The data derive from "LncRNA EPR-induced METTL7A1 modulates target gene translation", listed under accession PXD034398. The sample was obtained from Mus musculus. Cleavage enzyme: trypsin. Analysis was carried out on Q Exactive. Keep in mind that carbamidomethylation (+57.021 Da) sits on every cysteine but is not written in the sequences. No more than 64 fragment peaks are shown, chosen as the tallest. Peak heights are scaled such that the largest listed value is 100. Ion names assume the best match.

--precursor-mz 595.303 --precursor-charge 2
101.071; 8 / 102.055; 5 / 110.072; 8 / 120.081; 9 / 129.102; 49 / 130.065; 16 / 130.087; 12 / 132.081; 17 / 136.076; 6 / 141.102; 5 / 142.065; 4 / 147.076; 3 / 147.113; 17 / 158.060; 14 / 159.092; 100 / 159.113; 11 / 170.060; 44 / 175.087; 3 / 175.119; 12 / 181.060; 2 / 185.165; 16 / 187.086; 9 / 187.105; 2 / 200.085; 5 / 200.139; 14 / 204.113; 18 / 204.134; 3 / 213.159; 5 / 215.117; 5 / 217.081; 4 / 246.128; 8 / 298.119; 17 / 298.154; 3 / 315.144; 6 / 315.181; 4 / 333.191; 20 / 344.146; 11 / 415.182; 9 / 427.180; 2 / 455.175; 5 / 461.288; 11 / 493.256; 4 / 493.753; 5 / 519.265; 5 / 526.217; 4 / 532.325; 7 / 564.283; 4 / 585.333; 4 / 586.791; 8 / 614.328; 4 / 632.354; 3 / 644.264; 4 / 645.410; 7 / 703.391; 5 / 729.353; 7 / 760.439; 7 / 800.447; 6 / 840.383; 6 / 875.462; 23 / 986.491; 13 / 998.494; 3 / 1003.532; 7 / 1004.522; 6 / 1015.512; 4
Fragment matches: 147.113 is y(1) +K, 333.191 is y(2) +W, 461.288 is y(3) +K, 532.325 is y(4) +A, 645.410 is y(5) +L, 760.439 is y(6) +D, 875.462 is y(7) +D, 1003.532 is y(8) +Q, 315.144 is b(2) +WQ, 129.102 is y(1)-H2O, 130.087 is y(1)-NH3, 315.181 is y(2)-H2O, 986.491 is y(8)-NH3, 493.256 is y(8)-H2O²⁺, 493.753 is y(8)-NH3²⁺, 298.119 is b(2)-NH3, 840.383 is b(7)-NH3, 586.791 is prec-NH3²⁺, 200.139 is AK internal, 344.146 is DDL internal, 415.182 is DDLA internal, 101.071 is imm Q, 159.092 is imm W
Proposed peptide: WQDDLAKWK - 99%
Modifications: none
Chemical formula: C56H80N14O15
Share of listed intensity explained: 55%
Bond coverage: 8 of 8
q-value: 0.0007
Measured neutral mass: 1188.591 Da
Order not shown by the fragments: none